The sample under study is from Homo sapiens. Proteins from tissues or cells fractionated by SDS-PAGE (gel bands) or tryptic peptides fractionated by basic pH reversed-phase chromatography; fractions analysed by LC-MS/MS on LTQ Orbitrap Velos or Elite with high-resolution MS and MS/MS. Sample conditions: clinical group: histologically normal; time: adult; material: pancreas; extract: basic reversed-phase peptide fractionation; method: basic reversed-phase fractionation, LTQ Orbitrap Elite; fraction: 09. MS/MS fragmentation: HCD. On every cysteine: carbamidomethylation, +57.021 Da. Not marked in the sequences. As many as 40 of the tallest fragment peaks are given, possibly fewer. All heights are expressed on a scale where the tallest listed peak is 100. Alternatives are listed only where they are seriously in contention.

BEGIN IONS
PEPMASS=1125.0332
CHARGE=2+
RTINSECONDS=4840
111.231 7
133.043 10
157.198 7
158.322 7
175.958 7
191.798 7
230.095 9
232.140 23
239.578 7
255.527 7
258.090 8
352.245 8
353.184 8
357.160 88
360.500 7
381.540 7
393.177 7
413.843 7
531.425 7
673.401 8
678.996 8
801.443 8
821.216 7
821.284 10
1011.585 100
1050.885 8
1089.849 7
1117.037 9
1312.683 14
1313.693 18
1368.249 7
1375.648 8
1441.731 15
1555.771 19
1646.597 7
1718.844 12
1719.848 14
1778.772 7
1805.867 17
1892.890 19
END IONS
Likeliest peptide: CPVSSYNEWDPLEEVIVGR
Est. probability: 99%
Modified residues: only the fixed ones | Calculated monoisotopic mass: 2248.0470 Da | Error: +2.1 ppm | Explained intensity: 66% | Source protein: Glycine amidinotransferase, mitochondrial (GATM, P50440) | Position in protein: 64-82 | Protein's organism: Homo sapiens | Stretches of unproven order: C1-P2, W9-D10, P11-L12, E13-V17, G18-R19
Matched peaks: a(1) (133.043) | a(2) (230.095) | y(2) (232.140) | b(2) (258.090) | b(3) (357.160) | y(7) (801.443) | y(9) (1011.585) | y(11) (1312.683) | y(11) isotope (1313.693) | y(12) (1441.731) | y(13) (1555.771) | y(14) (1718.844) | y(14) isotope (1719.848) | y(15) (1805.867) | y(16) (1892.890)